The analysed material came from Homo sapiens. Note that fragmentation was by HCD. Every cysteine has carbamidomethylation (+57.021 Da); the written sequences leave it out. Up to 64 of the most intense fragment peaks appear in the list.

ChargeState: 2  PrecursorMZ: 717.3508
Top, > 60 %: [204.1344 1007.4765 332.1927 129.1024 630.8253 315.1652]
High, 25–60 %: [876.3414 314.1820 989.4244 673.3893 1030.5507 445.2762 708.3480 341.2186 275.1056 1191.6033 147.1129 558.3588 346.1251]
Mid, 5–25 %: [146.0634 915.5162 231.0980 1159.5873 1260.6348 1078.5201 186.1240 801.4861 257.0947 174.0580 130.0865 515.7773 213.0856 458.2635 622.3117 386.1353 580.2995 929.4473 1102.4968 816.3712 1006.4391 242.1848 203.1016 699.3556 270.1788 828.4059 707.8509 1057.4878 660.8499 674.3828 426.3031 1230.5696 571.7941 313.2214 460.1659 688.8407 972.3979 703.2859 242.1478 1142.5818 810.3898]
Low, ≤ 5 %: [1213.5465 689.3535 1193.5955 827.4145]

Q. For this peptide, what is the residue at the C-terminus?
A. K, lysine.

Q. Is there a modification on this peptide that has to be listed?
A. Yes, it is modified: acetylation on the N-terminus.

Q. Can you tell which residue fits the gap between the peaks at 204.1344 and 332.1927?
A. The difference is 128.0583, which corresponds to glutamine (Q), residue mass 128.0586.

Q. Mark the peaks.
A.
* 129.1024 = y1-18
* 130.0865 = y1-17
* 146.0634 = a1
* 147.1129 = y1
* 174.0580 = b1
* 186.1240 = y2-18
* 203.1016 = TE-28 internal
* 204.1344 = y2
* 213.0856 = TE-18 internal
* 231.0980 = TE internal
* 242.1478 = IQ internal
* 257.0947 = b2-18
* 275.1056 = b2
* 314.1820 = y3-18
* 315.1652 = y3-17
* 332.1927 = y3
* 346.1251 = TED internal
* 386.1353 = b3-18
* 445.2762 = y4
* 458.2635 = y8^2+
* 460.1659 = TEDN internal
* 515.7773 = y9^2+
* 558.3588 = y5
* 571.7941 = y10-17^2+
* 580.2995 = y10^2+
* 622.3117 = y11-17^2+
* 630.8253 = y11^2+
* 673.3893 = y6
* 708.3480 = prec-18^2+
* 801.4861 = y7
* 876.3414 = b7
* 915.5162 = y8
* 972.3979 = b8-17
* 989.4244 = b8
* 1030.5507 = y9
* 1102.4968 = b9
* 1142.5818 = y10-17
* 1159.5873 = y10
* 1213.5465 = b10-17
* 1230.5696 = b10
* 1260.6348 = y11

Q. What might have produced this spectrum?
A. (ac)-MTEDNKDLIQGK (prob. 0.99)

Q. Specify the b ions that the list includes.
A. b1, b2, b7, b8, b9 and b10.

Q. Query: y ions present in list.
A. y1, y2, y3, y4, y5, y6, y7, y8, y9, y10 and y11.

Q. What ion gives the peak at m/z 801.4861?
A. Identity of m/z 801.4861: y7 - the last 7 residues (KDLIQGK), charge 1+.

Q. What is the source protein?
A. Protein disulfide-isomerase A3 (PDIA3, P30101), residues 247 to 258.